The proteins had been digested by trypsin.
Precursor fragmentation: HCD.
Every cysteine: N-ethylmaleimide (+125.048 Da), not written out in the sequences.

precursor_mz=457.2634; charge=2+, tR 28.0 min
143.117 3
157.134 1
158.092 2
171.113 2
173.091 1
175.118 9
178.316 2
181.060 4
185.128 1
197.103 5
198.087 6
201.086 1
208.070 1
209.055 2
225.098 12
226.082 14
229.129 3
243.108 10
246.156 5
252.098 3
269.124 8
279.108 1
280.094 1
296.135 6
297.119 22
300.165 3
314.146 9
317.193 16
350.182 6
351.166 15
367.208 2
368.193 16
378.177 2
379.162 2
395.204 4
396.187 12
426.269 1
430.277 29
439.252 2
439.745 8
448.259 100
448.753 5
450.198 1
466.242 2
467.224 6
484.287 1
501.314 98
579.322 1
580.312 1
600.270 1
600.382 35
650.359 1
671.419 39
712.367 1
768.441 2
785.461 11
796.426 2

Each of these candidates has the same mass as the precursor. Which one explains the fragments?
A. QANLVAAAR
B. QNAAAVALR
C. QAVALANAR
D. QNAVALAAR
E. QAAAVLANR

Which one? D, QNAVALAAR. The b and y ion matches total 6 for A, 6 for B, 3 for C, 10 for D and 2 for E.

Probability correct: 99%
Peaks accounted for:
143.12 AV-CO internal
157.13 AL-CO internal
158.09 y1-NH3
171.11 AV internal
175.12 y1
185.13 AL internal
225.10 b2-H2O
226.08 b2-NH3
229.13 y2-NH3
243.11 b2
246.16 y2
296.14 b3-H2O
297.12 b3-NH3
300.17 y3-NH3
314.15 b3
317.19 y3
395.20 b4-H2O
396.19 b4-NH3
430.28 y4
448.26 precursor-H2O++
448.75 precursor-NH3++
466.24 b5-H2O
467.22 b5-NH3
484.29 y5-NH3
501.31 y5
579.32 b6-H2O
580.31 b6-NH3
600.38 y6
650.36 b7-H2O
671.42 y7
768.44 y8-NH3
785.46 y8